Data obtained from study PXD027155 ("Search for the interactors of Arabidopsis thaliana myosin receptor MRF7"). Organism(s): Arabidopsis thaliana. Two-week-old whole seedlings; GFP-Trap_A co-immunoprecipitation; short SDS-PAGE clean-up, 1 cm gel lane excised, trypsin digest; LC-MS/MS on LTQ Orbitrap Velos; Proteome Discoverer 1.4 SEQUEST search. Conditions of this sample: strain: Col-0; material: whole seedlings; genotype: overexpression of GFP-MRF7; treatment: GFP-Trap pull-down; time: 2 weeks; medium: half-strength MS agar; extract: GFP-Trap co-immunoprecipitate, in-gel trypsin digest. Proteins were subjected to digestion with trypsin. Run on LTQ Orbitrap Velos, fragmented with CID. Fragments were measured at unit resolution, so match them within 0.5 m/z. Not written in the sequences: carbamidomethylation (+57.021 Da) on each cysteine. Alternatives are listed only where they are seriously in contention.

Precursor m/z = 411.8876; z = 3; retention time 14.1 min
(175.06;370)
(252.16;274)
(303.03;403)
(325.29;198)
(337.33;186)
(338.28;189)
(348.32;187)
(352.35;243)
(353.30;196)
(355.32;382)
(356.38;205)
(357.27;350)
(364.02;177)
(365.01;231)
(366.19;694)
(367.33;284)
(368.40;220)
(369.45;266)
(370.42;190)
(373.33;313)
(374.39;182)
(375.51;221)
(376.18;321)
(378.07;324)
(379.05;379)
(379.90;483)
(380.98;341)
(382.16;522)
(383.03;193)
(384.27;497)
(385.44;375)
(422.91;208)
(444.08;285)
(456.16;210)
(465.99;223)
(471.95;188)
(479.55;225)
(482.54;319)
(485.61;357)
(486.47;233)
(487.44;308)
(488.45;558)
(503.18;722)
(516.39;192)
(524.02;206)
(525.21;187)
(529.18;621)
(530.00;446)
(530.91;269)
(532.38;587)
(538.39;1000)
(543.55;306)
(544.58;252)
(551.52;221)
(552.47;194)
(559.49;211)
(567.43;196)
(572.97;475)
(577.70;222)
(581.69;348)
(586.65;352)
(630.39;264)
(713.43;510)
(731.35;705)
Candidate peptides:
- ASVKDETLSQR [99%]
Theoretical neutral mass: 1232.6361 Da
Precursor error: +4.0 ppm
Matched intensity: 22%
Backbone bonds with an ion: 7 of 10
Protein: Protein CHLORORESPIRATORY REDUCTION 41, chloroplastic (CRR41, Q9C685)
Residues: 183-193
Residues the ladder does not order: V3-E6
Peak identities: 175.06 is y1, 303.03 is y2, 366.19 is b7(2+), 422.91 is b8(2+), 503.18 is y4, 538.39 is y9(2+), 581.69 is y10(2+), 630.39 is b6, 731.35 is b7